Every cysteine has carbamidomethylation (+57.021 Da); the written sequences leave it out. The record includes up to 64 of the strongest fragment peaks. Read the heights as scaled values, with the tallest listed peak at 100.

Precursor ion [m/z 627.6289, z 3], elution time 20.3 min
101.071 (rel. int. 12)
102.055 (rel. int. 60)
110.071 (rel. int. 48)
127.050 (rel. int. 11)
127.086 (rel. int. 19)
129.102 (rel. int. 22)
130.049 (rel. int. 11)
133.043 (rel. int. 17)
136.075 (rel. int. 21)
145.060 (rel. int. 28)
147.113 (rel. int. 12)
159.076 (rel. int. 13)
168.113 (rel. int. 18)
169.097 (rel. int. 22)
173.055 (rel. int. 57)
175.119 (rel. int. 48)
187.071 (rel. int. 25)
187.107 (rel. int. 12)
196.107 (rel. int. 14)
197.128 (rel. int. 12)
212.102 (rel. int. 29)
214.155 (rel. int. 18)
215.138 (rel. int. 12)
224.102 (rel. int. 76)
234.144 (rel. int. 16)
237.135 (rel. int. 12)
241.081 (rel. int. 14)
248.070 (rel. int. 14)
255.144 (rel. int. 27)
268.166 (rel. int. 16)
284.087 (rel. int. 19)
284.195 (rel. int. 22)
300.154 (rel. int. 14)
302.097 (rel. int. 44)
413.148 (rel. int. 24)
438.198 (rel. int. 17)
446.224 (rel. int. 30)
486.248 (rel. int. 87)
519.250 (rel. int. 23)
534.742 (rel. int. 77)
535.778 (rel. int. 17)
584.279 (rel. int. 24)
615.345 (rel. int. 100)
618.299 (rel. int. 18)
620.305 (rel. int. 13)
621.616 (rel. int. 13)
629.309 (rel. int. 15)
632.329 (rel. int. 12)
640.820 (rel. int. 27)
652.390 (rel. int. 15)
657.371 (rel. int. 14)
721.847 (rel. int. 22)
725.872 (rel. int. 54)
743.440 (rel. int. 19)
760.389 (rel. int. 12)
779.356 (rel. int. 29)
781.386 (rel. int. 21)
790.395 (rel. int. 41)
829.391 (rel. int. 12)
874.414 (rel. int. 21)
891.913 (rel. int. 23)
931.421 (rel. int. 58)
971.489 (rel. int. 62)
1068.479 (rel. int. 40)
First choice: DGEEGLLVHGGNSPTNER (confident)
Mods: none; Monoisotopic mass: 1879.8660 Da; Error: -0.6 ppm; Intensity explained: 40%; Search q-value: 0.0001
Annotation: imm. E = 102.055, imm. H = 110.071, a2+ = 145.060, b2+ = 173.055, y1+ = 175.119, b3-H2O+ = 284.087, int. GLL = 284.195, int. EGL = 300.154, b3+ = 302.097, y4+ = 519.250, y10++ = 534.742, y11++ = 584.279, y12++ = 640.820, y14++ = 725.872, y15-H2O++ = 781.386, y15++ = 790.395, y9+ = 931.421, y10+ = 1068.479

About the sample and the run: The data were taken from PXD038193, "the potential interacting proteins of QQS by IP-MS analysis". Taxonomy: Arabidopsis thaliana. The study looks for proteins that interact with QQS in Arabidopsis anthers at flower stages 12-15. Anthers from plants overexpressing tagged QQS (35S:QQS-Flag or 35S:QQS-GFP) and from wild type were immunoprecipitated with anti-FLAG or anti-GFP and analysed by MS. Wild type serves as the background control for each tag. Conditions of this sample: material: anthers; time: flower stage 12-15; genotype: wild type; extract: anti-FLAG immunoprecipitation. The protease used was trypsin. MS/MS on LTQ, fragmentation by HCD.